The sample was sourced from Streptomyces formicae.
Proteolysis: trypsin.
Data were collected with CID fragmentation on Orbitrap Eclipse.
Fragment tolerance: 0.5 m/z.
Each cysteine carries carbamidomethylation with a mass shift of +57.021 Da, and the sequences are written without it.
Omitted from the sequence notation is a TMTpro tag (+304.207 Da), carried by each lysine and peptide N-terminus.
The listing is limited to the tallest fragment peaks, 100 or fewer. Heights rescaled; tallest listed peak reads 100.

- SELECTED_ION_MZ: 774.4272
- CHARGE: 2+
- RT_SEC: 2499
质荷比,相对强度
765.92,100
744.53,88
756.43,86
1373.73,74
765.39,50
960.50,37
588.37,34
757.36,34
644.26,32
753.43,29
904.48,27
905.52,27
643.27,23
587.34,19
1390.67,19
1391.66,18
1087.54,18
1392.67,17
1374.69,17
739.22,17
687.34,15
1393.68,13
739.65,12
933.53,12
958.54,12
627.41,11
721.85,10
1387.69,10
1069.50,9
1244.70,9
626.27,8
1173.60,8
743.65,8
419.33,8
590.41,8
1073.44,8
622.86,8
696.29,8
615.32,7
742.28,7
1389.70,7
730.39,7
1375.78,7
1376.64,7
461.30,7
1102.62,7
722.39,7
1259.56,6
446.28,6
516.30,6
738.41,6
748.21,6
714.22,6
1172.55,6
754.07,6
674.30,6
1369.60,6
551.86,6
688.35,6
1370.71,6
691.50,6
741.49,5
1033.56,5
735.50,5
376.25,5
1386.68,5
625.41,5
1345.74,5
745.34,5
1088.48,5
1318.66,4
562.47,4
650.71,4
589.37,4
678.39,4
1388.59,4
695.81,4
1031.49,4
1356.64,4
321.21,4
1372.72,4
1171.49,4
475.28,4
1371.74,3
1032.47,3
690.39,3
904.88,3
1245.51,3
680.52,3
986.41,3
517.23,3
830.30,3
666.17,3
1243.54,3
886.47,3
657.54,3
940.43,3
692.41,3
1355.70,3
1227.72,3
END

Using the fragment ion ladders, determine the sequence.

Precursor m/z = 774.4272, charge = 2+, neutral mass = 1546.840 Da.

Take water plus a proton (19.018) as the start and read the y series from the C-terminus:
y 446.28: +427.26 = a gap that this step does not resolve
y 588.37: +142.09 = maybe A + A
y 958.54: +370.17 = a gap that this step does not resolve
y 1087.54: +129.00 = E
Subtract the last y ion from the whole peptide (MH+): 460.31 = R with the terminal +304.21

Starting from a proton (1.007), the b series reads from the N-terminus:
b1 461.30: +460.29 = R with the terminal +304.21
b2 590.41: +129.11 = E
b 960.50: +370.09 = a gap that this step does not resolve
b 1031.49: +70.99 = A
b 1102.62: +71.13 = A
b 1173.60: +70.98 = A
b 1244.70: +71.10 = A
b 1373.73: +129.03 = E
Between the last b ion and the whole peptide (MH+ - H2O): 156.11 = R

What the steps support is RE[370.09]AAAAER; they leave the rest open.

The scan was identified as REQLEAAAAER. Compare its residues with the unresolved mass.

370.09 = QLE (calculated 370.185)
Its calculated mass is 1546.839 Da, and the precursor gives 1546.840.

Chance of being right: 99%
Assignments: y4 446.28, y6 +AA 588.37, y9 +QLE 958.54, y10 +E 1087.54, b1 +R 461.30, b2 +E 590.41, b5 +QLE 960.50, b6 +A 1031.49, b7 +A 1102.62, b8 +A 1173.60, b8++ 587.34, b9 +A 1244.70, b10 +E 1373.73, b10++ 687.34, y9-H2O 940.43, y10-H2O 1069.50, b9-NH3 1227.72, b10-H2O 1355.70, b10-NH3 1356.64, a3 690.39, a10 1345.74, p-H2O++ 765.92, y6 iso1 589.37, y10 iso1 1088.48, b9 iso1 1245.51, b10 iso1 1374.69